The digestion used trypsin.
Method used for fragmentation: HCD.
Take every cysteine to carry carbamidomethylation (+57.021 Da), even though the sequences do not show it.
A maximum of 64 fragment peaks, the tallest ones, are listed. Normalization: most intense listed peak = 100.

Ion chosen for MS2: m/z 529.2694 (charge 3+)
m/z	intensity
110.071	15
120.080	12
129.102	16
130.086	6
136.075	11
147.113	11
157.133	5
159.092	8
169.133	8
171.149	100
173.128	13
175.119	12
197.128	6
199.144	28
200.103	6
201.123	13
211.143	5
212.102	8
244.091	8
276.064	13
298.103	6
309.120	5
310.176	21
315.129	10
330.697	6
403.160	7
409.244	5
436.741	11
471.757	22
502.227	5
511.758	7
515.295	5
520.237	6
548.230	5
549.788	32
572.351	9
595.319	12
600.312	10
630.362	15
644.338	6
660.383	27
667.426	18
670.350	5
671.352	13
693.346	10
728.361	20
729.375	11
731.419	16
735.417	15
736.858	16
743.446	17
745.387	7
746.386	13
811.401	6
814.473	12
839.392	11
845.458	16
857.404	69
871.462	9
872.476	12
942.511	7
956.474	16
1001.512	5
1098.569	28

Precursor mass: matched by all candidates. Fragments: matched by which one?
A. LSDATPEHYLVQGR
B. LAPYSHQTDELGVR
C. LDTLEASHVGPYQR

Answer: A
For the b and y ions, the match counts are 12 for A, 2 for B and 2 for C.

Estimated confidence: 0.99
Matched peaks: 175.119 (y1+); 572.351 (y5+); 735.417 (y6+); 872.476 (y7+); 436.741 (y7++); 1001.512 (y8+); 1098.569 (y9+); 549.788 (y9++); 600.312 (y10++); 693.346 (y12++); 736.858 (y13++); 201.123 (b2+); 173.128 (a2+); 110.071 (imm. H); 136.075 (imm. Y)